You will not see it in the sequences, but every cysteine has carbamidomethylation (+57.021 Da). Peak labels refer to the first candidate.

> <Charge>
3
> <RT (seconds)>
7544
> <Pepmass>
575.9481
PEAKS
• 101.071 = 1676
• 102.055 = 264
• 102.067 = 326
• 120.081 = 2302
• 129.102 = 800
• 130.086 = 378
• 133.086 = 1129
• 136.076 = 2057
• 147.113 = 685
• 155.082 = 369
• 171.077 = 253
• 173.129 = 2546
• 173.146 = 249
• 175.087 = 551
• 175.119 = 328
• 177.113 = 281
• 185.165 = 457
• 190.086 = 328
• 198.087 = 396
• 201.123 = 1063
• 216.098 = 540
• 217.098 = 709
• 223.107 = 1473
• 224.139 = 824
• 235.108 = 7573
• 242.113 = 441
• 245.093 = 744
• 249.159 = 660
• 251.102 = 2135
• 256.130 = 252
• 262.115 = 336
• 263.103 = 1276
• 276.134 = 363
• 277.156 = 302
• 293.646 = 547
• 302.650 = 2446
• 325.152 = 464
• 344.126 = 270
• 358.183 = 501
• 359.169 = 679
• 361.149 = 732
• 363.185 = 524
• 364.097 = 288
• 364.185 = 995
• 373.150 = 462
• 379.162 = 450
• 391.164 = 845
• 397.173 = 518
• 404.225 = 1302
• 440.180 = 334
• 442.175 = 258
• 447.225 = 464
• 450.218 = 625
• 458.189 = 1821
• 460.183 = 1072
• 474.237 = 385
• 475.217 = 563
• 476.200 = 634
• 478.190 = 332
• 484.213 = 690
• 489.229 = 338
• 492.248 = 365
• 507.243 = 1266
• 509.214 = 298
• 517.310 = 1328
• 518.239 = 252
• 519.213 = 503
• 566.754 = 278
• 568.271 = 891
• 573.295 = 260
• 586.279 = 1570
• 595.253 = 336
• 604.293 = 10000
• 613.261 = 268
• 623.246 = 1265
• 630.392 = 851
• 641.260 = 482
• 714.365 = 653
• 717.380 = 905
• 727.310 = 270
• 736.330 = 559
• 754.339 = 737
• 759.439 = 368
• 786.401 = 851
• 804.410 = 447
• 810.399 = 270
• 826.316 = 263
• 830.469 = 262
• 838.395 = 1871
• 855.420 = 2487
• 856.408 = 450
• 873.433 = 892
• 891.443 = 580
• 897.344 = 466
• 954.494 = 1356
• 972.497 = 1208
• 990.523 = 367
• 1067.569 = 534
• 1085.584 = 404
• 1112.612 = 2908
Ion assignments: nothing assigned
Call: no reliable match

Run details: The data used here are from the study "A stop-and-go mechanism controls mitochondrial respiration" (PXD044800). The sample was obtained from Saccharomyces cerevisiae. Recorded for this sample: material: mitochondria. Proteolysis: trypsin. Acquisition was done on Orbitrap Exploris 480.